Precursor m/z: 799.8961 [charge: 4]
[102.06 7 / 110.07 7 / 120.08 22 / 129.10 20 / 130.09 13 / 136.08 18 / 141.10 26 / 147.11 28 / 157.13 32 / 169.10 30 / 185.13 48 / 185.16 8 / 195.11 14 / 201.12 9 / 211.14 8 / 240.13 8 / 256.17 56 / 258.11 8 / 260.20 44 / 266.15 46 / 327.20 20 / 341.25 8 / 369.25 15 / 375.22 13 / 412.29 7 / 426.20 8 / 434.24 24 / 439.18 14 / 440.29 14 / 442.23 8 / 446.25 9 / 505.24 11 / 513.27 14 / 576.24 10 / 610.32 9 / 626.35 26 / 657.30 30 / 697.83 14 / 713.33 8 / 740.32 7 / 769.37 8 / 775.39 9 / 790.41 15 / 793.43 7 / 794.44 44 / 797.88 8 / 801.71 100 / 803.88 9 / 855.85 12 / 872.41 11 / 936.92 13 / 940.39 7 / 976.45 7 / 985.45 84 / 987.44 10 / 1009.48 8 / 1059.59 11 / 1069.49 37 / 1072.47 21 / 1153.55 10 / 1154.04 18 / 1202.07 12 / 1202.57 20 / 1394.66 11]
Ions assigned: 102.06 (E immonium); 110.07 (H immonium); 120.08 (F immonium); 129.10 (y1-H2O); 130.09 (y1-NH3); 141.10 (internal-PA-CO); 147.11 (y1); 157.13 (a2); 169.10 (internal-PA); 185.13 (b2); 195.11 (internal-PP); 240.13 (internal-APA); 256.17 (b3); 258.11 (internal-AGE); 260.20 (y2); 266.15 (internal-PAP); 341.25 (a4); 369.25 (b4); 375.22 (y3); 412.29 (a5); 434.24 (internal-PAPPA); 439.18 (internal-PPED); 440.29 (b5); 626.35 (b7); 657.30 (y17³⁺); 697.83 (y12²⁺); 713.33 (y19³⁺); 769.37 (y21³⁺); 794.44 (b9); 801.71 (y22³⁺); 936.92 (y16²⁺); 976.45 (y17-H2O²⁺); 985.45 (y17²⁺); 1059.59 (b12); 1069.49 (y19²⁺); 1153.55 (y21²⁺); 1202.07 (y22²⁺); 1202.57 (b24²⁺); 1394.66 (y12)
What it could be: {"ALALAGEPAPPAPAPPEDHPDEEMGFTIDIK": "confident"}
Monoisotopic mass: 3195.5434 Da | Mass error: +3.7 ppm | Share of listed intensity explained: 77% | Cleavages seen: 15 of 30 | Measured neutral mass: 3195.555 Da | Residues whose order the peaks leave open: A1-L2, G6-E7, P8-A9, P11-A12, P13-A14, P16-H19, P20-M24, G25-I28

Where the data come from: Organism(s): Homo sapiens. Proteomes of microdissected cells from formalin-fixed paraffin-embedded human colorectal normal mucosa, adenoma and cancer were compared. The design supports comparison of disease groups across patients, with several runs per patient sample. Conditions of this sample: material: colorectal tissue, microdissected cells (FFPE); clinical group: adenoma. Ions fragmented via HCD.